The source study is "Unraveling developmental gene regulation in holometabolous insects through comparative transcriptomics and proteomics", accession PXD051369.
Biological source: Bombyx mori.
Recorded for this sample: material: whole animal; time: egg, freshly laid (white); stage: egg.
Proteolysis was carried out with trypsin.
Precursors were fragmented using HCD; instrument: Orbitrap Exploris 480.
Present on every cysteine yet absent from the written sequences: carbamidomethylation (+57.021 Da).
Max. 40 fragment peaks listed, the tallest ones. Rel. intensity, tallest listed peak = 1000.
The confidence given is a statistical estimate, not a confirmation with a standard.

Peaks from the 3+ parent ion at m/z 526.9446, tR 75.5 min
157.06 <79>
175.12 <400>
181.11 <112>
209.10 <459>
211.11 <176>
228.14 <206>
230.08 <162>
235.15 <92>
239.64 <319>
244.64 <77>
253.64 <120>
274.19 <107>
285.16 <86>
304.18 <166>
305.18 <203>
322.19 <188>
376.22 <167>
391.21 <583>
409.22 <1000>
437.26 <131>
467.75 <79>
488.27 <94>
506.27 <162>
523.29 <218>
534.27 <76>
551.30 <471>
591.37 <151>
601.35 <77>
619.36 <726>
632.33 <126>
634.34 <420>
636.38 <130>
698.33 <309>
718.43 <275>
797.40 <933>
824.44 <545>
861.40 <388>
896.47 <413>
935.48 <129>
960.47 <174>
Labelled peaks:
175.12 → y1 +R
274.19 → y2 +V
437.26 → y3 +Y
551.30 → y4 +N
698.33 → y5 +M[Oxidation]
861.40 → y6 +Y
960.47 → y7 +V
209.10 → b2 +HA
322.19 → b3 +L
409.22 → b4 +S
506.27 → b5 +P
253.64 → b5^2+
619.36 → b6 +I
718.43 → b7 +V
534.27 → y4-NH3
634.34 → y5-CH4SO
797.40 → y6-CH4SO
896.47 → y7-CH4SO
304.18 → b3-H2O
391.21 → b4-H2O
488.27 → b5-H2O
244.64 → b5-H2O^2+
601.35 → b6-H2O
181.11 → a2
591.37 → a6
376.22 → internal-IVY
Best match: HALSPIVYM[Oxidation]NYVR (prob. 0.99)
Chemical formula: C72H111N19O19S
Monoisotopic mass: 1577.8024 Da
Matched intensity: 76%
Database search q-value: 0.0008